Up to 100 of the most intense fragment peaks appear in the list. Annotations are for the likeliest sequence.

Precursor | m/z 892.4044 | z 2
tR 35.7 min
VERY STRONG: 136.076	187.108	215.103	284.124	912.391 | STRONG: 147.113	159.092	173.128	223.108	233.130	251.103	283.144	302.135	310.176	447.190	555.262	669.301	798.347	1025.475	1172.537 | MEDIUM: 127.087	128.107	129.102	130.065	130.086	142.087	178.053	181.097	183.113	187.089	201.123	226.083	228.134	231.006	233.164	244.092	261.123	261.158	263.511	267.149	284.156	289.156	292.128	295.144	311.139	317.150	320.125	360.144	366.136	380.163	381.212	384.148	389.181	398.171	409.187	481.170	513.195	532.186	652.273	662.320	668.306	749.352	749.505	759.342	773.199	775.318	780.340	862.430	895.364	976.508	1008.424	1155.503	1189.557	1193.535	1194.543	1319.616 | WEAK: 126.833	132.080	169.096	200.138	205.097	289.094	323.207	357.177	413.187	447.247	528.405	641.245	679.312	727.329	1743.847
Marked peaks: {"y1-H2O": 129.102, "y1-NH3": 130.086, "immonium Y": 136.076, "y1": 147.113, "a2": 187.108, "int. LN-CO": 200.138, "b2": 215.103, "int. SY-CO": 223.108, "int. NE-H2O": 226.083, "int. LN": 228.134, "int. FL-CO": 233.164, "int. NE": 244.092, "int. SY": 251.103, "int. FL": 261.158, "int. FF-CO": 267.149, "int. YF-CO": 283.144, "b3-H2O": 284.124, "int. NC[Propionamide]": 289.094, "int. FF": 295.144, "b3": 302.135, "y2": 310.176, "int. YF": 311.139, "int. LNE": 357.177, "int. SYF-H2O": 380.163, "y3": 381.212, "int. SYF": 398.171, "b4-H2O": 447.190, "int. NENC[Propionamide]": 532.186, "y4": 555.262, "y5-NH3": 652.273, "y5": 669.301, "b6": 759.342, "y6-H2O": 780.340, "y6": 798.347, "y7-NH3": 895.364, "y7": 912.391, "y8": 1025.475, "y9-NH3": 1155.503, "y9": 1172.537, "y10": 1319.616}
Best hit: DVSYFFLNENC[Propionamide]AYK
Match confidence: strong
Monoisotopic mass: 1782.7923 Da
Share of listed intensity explained: 69%
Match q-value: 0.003
Taxon: Plasmodium falciparum

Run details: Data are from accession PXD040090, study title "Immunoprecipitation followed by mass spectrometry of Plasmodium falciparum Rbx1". This one is from Plasmodium falciparum 3D7. The sample: treatment: Myc-Trap immunoprecipitation; extract: anti-Myc immunoprecipitate eluate. The proteins had been digested by trypsin. Note that the data were acquired on Q Exactive HF with HCD fragmentation.